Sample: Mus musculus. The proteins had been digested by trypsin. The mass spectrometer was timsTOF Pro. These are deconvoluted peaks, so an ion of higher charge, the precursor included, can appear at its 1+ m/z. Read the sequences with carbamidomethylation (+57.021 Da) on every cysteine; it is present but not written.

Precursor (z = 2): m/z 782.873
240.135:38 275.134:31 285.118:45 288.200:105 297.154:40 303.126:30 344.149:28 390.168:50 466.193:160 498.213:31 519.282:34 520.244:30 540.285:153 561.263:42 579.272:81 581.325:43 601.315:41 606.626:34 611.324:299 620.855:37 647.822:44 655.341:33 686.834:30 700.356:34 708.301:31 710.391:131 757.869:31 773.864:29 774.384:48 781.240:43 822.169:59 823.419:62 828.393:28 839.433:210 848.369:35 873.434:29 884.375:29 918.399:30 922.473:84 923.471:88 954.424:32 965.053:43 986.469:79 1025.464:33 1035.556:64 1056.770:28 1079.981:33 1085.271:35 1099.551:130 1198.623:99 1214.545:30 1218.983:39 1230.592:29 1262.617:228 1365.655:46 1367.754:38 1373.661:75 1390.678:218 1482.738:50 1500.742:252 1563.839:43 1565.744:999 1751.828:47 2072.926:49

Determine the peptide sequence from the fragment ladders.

From precursor m/z 782.873 and charge 2+, the neutral mass comes to 1563.731 Da.

Start at 19.018 (water plus a proton) and follow the y series from the C-terminus:
y2 288.200: +269.182 = tentatively L/I + R, order unknown
y4 540.285: +252.085 = tentatively D + H, order unknown
y5 611.324: +71.039 = A
y6 710.391: +99.067 = V
y7 839.433: +129.042 = E
y8 986.469: +147.036 = M(+15.99)
y9 1099.551: +113.082 = L/I
y10 1262.617: +163.066 = Y
y11 1390.678: +128.061 = Q
Subtract the last y ion from the whole peptide (MH+): 174.06 = maybe S + S

Here is the b series, read from the N-terminus and starting from a proton (1.007):
b 303.126: +302.119 = an open gap
b 466.193: +163.067 = Y
b 579.272: +113.079 = L/I
b 954.424: +375.152 = an open gap
b 1025.464: +71.040 = A

What the steps support is <174.06>QYLM(ox)EVA<252.085><269.182>; they leave the rest open. Read L as L or I.

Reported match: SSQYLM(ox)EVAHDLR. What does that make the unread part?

The gap of 174.06 is SS, calculated 174.064.
The gap of 252.085 is HD, calculated 252.086.
The gap of 269.182 is LR, calculated 269.185.
Total: 1563.735 Da calculated, 1563.731 Da from the precursor.

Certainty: almost certain
Fragment matches: 275.134 (a3+); 285.118 (b3-H2O+); 288.200 (y2+); 303.126 (b3+); 390.168 (internal LM(ox)E); 466.193 (b4+); 540.285 (y4+); 561.263 (b5-H2O+); 579.272 (b5+); 611.324 (y5+); 686.834 (y11-H2O++); 708.301 (b6-H2O+); 710.391 (y6+); 773.864 (precursor-H2O++); 839.433 (y7+); 922.473 (y8-CH4SO+); 923.471 (y8-CH4SO+ M+1); 954.424 (b8+); 986.469 (y8+); 1025.464 (b9+); 1035.556 (y9-CH4SO+); 1099.551 (y9+); 1198.623 (y10-CH4SO+); 1262.617 (y10+); 1373.661 (y11-NH3+); 1390.678 (y11+)